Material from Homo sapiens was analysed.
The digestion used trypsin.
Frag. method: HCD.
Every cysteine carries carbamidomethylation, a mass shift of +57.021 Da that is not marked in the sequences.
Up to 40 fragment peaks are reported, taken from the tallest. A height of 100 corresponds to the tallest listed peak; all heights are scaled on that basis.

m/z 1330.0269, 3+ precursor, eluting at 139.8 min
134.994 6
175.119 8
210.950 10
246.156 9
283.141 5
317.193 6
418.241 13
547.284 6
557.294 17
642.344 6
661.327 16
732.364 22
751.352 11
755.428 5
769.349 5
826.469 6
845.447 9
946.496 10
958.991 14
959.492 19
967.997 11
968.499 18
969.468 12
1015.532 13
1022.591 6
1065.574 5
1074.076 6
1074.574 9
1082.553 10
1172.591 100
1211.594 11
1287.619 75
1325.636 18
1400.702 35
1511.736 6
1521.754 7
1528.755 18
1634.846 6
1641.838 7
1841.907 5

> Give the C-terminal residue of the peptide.
R, arginine.

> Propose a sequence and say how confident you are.
ILSNEPWELENPVLAQTLVEALQLDPETLANETAAR
How sure: 99%
Other contenders: none

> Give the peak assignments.
1172.59 -> y11; 1287.62 -> y12; 1400.70 -> y13; 732.36 -> y7; 1528.76 -> y14; 1325.64 -> b11; 557.29 -> b5; 661.33 -> y6; 418.24 -> y4; 969.47 -> b8; 1211.59 -> b10; 1082.55 -> b9; 946.50 -> y9; 845.45 -> y8; 246.16 -> y2; 175.12 -> y1; 1641.84 -> y15; 1521.75 -> b13; 547.28 -> y5; 1634.85 -> b14; 317.19 -> y3; 1511.74 -> y14-NH3; 769.35 -> PWELEN internal